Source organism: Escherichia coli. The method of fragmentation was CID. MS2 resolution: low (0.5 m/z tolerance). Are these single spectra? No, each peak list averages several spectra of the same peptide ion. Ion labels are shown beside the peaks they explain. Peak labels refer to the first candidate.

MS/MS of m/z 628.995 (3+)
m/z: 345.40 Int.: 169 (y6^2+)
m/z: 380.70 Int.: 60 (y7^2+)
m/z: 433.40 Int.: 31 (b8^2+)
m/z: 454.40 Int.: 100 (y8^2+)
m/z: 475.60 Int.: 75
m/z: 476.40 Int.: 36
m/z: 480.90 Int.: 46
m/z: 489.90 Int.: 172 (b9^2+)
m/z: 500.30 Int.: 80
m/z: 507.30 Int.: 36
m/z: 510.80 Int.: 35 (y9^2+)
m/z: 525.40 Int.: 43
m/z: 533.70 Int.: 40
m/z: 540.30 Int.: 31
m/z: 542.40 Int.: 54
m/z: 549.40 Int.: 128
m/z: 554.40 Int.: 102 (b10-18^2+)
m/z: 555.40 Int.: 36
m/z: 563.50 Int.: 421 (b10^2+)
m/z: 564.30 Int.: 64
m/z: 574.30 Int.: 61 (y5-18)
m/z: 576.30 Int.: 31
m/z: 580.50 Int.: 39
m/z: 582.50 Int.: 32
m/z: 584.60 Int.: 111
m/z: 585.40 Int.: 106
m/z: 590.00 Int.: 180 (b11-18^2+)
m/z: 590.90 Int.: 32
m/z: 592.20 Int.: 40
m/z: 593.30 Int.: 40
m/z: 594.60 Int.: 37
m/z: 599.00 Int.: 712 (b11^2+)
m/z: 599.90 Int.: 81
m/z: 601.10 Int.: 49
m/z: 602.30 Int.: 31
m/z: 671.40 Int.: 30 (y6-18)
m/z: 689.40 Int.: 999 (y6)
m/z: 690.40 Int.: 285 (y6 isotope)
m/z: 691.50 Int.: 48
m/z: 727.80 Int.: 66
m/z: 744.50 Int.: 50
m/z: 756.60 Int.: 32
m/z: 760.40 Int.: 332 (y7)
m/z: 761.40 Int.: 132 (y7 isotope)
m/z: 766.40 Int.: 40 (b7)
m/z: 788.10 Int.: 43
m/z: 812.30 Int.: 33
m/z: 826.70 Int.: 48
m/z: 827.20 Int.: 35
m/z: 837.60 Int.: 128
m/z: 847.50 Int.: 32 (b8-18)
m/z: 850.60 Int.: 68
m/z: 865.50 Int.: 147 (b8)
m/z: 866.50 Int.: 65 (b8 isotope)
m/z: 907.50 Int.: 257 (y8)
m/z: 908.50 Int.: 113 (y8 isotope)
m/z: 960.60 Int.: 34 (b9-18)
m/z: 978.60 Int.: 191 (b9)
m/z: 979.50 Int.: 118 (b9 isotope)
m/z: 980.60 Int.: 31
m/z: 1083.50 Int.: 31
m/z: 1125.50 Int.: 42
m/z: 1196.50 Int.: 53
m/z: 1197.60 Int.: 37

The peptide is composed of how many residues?
The peptide has 17 residues.

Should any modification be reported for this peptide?
The answer is no.

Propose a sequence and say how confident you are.
ETVHLADVLFAPEQTSK (confidence 0.99)